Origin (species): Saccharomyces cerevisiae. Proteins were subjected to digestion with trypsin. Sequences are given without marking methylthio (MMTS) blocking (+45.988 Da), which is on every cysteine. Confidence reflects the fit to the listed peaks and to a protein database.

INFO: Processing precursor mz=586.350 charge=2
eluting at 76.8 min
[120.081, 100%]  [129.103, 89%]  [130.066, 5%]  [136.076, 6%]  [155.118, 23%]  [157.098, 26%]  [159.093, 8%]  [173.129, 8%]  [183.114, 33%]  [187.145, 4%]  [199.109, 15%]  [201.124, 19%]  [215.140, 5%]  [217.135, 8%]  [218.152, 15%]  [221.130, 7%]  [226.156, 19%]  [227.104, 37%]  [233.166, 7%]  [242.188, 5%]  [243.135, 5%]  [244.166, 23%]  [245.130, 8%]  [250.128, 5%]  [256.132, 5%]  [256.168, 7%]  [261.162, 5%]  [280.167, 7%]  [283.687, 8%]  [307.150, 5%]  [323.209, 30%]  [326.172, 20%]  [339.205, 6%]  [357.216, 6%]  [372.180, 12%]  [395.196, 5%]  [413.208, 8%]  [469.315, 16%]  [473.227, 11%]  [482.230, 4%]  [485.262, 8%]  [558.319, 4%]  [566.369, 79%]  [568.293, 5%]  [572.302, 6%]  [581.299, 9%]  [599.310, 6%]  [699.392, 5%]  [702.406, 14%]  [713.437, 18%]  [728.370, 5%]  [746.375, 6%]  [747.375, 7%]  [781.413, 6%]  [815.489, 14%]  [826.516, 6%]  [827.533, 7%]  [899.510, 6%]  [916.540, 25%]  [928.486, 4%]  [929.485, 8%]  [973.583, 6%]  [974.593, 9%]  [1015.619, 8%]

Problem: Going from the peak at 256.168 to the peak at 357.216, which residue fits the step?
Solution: The two peaks differ by 101.048; this matches threonine (T), residue mass 101.048.

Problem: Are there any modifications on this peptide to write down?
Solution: Negative.

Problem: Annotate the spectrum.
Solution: 129.103 [a2] | 157.098 [b2] | 201.124 [y2-NH3] | 218.152 [y2] | 256.168 [b3] | 339.205 [b4-H2O] | 357.216 [b4] | 372.180 [int. LEE] | 473.227 [int. TLEE] | 485.262 [int. LEEI] | 702.406 [y6] | 815.489 [y7] | 899.510 [y8-NH3] | 916.540 [y8] | 1015.619 [y9]

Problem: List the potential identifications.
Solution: GVVTLEEILKA
Confidence: 0.99

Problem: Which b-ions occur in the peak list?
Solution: b2, b3 and b4.